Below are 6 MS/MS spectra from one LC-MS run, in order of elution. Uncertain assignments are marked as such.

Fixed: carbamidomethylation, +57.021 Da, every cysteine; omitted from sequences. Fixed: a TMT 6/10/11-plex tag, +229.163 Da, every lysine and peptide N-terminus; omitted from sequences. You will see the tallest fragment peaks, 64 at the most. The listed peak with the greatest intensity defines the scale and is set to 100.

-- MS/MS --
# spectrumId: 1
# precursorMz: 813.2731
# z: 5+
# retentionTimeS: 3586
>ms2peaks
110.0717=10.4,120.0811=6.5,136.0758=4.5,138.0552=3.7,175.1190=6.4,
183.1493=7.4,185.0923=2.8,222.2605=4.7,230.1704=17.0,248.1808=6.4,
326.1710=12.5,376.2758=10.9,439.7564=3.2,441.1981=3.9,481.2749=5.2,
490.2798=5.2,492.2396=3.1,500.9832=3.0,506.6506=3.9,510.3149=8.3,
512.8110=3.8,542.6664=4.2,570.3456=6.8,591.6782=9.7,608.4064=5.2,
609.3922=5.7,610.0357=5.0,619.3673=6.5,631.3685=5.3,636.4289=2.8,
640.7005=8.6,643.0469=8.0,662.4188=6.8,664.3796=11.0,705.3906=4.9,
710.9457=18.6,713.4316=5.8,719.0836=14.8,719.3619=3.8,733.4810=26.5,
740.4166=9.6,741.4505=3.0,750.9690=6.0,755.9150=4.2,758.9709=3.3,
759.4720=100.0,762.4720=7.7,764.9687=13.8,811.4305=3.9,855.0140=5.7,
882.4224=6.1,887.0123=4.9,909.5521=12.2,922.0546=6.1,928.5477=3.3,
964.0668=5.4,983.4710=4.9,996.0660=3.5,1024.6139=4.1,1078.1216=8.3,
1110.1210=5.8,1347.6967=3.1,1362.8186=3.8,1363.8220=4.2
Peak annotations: 175.1190 [y1 +R], 713.4316 [y6], 909.5521 [y8 +PV], 662.4188 [y10(2+) +GK], 710.9457 [y11(2+) +P], 759.4720 [y12(2+) +P], 506.6506 [y12(3+)], 922.0546 [y15(2+) +PID], 608.4064 [b5(2+)], 764.9687 [b8(2+) +PSE], 510.3149 [b8(3+)], 542.6664 [b9(3+) +P], 887.0123 [b10(2+) +M[Oxidation]], 591.6782 [b10(3+)], 640.7005 [b11(3+) +F], 996.0660 [b12(2+) +A], 664.3796 [b12(3+)], 1110.1210 [b14(2+) +LD], 740.4166 [b14(3+)], 185.0923 [int. PS], 326.1710 [int. LDP], 441.1981 [int. DPID], 609.3922 [int. PPGK], 120.0811 [F immonium], 230.1704 [cleaved tag]
Peptide: SKPSKPSEPM[Oxidation]FALDPIDPPGKPVPLNITR with an M+1 precursor (90%)
Mods: oxidation on M10
Bond coverage: 13 of 28
From protein: Titin (Ttn, A2ASS6)
Organism: Mus musculus

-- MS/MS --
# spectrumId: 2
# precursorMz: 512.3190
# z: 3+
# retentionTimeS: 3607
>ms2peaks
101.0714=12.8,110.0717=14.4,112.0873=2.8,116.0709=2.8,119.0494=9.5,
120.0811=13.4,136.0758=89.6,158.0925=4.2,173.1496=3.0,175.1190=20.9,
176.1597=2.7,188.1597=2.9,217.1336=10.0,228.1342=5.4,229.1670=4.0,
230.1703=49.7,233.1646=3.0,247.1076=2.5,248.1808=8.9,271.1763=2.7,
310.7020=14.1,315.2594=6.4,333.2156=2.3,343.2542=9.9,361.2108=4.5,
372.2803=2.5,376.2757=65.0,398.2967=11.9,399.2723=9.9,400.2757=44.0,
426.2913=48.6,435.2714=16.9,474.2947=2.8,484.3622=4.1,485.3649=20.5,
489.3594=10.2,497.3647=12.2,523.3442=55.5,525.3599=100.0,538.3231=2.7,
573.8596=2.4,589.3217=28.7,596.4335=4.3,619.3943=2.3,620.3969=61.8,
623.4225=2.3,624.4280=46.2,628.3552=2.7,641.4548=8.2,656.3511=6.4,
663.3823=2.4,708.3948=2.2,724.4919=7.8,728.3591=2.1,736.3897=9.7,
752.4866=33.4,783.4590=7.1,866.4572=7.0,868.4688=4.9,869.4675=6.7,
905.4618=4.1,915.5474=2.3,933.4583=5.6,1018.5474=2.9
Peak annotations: 376.2757 [y1 +K], 523.3442 [y2 +F], 620.3969 [y3 +P], 310.7020 [y3(2+)], 783.4590 [y4 +Y], 426.2913 [b2 +PV], 525.3599 [b3 +V], 624.4280 [b4 +V], 752.4866 [b5 +Q], 915.5474 [b6 +Y], 398.2967 [a2], 497.3647 [a3], 596.4335 [a4], 724.4919 [a5], 228.1342 [int. VQ], 101.0714 [Q immonium], 120.0811 [F immonium], 136.0758 [Y immonium], 230.1703 [cleaved tag]
Peptide: PVVVQYPFK (99%)
Mods: only the fixed ones
Precursor error: +1.7 ppm
Bond coverage: 7 of 8
From protein: Titin (Ttn, A2ASS6)
Organism: Mus musculus

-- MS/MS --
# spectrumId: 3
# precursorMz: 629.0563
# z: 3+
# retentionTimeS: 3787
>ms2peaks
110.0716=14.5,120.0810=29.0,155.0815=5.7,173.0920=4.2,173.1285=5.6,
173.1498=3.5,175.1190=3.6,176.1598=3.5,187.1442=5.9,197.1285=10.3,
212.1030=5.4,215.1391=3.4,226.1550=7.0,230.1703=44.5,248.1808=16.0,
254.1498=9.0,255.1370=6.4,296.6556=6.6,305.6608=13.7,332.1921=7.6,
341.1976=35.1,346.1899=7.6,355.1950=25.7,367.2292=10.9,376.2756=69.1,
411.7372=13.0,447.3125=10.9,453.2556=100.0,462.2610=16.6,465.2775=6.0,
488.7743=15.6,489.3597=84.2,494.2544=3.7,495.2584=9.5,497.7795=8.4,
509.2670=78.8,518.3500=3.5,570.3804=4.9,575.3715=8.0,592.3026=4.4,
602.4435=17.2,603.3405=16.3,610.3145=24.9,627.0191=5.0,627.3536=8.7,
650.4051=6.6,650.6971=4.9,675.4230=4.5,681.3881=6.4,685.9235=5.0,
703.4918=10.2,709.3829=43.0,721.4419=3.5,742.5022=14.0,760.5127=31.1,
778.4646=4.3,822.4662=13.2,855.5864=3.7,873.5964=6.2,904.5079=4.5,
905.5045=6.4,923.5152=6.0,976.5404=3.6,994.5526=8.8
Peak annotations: none made
Peptide: no peptide assigned

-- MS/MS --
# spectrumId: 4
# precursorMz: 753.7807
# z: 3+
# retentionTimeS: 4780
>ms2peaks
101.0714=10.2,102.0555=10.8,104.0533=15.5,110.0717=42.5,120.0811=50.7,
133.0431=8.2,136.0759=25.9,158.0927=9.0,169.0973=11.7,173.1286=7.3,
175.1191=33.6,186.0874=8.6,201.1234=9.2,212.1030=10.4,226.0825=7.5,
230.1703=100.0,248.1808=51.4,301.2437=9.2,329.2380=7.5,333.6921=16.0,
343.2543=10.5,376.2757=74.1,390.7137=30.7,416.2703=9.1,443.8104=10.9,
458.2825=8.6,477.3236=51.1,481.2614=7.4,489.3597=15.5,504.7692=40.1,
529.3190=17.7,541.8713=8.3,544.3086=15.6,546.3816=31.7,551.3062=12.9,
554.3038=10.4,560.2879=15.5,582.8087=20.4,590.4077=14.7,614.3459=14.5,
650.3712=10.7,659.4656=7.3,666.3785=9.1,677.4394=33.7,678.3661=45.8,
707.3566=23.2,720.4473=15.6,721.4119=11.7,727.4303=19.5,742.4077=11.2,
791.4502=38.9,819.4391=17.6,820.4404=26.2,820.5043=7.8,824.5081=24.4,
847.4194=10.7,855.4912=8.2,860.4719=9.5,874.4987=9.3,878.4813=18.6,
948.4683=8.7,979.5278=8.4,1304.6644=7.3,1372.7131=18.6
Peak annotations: 175.1191 [y1 +R], 819.4391 [y7], 1372.7131 [y12], 329.2380 [b1 +V], 416.2703 [b2 +S], 443.8104 [b4(2+) +LK], 541.8713 [b6(2+) +PV], 720.4473 [b9(2+) +IED], 820.5043 [b11(2+) +LS], 158.0927 [y1-NH3], 301.2437 [a1], 102.0555 [E immonium], 104.0533 [M immonium], 230.1703 [cleaved tag], 820.4404 [y7 M+1]
Peptide: VSLKPVIEDLSMELAR with an M+1 precursor (75%)

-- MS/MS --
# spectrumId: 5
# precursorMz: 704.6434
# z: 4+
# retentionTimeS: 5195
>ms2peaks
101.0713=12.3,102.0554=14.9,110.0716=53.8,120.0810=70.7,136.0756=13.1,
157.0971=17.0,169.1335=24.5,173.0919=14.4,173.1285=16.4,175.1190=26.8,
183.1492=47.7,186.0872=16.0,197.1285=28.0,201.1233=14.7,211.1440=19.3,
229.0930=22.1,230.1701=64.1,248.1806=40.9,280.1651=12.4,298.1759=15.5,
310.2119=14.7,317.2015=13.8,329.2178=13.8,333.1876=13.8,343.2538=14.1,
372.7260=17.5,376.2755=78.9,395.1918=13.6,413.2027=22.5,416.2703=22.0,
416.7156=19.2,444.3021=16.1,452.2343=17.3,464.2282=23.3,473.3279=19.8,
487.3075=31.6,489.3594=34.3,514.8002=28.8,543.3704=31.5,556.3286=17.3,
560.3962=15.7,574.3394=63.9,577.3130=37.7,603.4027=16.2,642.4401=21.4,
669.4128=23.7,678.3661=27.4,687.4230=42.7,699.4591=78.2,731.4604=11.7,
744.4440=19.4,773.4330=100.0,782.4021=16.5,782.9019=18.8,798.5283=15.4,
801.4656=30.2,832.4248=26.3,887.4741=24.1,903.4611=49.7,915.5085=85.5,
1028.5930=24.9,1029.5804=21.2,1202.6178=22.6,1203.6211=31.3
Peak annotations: 175.1190 [y1 +R], 333.1876 [y3 +AS], 464.2282 [y4 +M], 577.3130 [y5 +L], 773.4330 [y7 +PV], 887.4741 [y8 +N], 1202.6178 [y11 +SDL], 317.2015 [b1 +S], 416.2703 [b2 +V], 487.3075 [b3 +A], 574.3394 [b4 +S], 687.4230 [b5 +I], 744.4440 [b6 +G], 801.4656 [b7 +G], 915.5085 [b8 +N], 1028.5930 [b9 +I], 556.3286 [b4-H2O], 669.4128 [b5-H2O], 229.0930 [int. GGN], 280.1651 [int. SPI-H2O], 298.1759 [int. SPI], 310.2119 [int. PVL], 413.2027 [int. PISD], 230.1701 [cleaved tag], 1203.6211 [y11 M+1]
Peptide: SVASIGGNIITASPISDLNPVLMASR with an M+3 precursor (99%)
Mods: only the fixed ones
Bond coverage: 16 of 25
From protein: Xanthine dehydrogenase/oxidase (Xdh, Q00519)
Organism: Mus musculus

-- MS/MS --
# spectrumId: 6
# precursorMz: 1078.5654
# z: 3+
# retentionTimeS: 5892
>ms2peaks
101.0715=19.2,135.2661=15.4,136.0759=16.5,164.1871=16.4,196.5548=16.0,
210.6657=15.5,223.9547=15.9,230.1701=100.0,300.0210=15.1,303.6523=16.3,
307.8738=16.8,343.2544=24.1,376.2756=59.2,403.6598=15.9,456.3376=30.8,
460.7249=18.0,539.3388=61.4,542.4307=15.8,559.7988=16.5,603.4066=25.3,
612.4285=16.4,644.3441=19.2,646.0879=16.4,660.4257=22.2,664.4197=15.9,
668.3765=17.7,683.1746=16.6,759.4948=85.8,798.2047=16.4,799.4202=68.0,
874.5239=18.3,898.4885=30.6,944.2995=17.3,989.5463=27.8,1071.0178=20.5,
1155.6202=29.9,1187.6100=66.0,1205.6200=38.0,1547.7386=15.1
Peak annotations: 376.2756 [y1 +K], 539.3388 [y2 +Y], 668.3765 [y3 +E], 799.4202 [y4 +M], 898.4885 [y5 +V], 1155.6202 [y8 +GTV], 343.2544 [b1 +L], 456.3376 [b2 +I], 603.4066 [b3 +F], 660.4257 [b4 +G], 759.4948 [b5 +V], 874.5239 [b6 +D], 989.5463 [b7 +D], 1205.6200 [b9 +ES], 1187.6100 [b9-H2O], 101.0715 [Q immonium], 136.0759 [Y immonium], 230.1701 [cleaved tag]
Peptide: LIFGVDDESVQQVAQSMGTVVMEYK with an M+2 precursor (98%)
Mods: only the fixed ones
Bond coverage: 14 of 24

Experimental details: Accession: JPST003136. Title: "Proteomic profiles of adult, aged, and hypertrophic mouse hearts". The sample comes from Mus musculus. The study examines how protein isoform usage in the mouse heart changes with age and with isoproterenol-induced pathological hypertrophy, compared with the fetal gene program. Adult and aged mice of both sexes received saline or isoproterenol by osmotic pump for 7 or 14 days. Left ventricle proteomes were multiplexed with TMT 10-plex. Experimental condition: strain: C57BL/6J; material: heart left ventricle. Proteolysis was carried out with trypsin. Mass spectrometer Q Exactive, fragmentation HCD.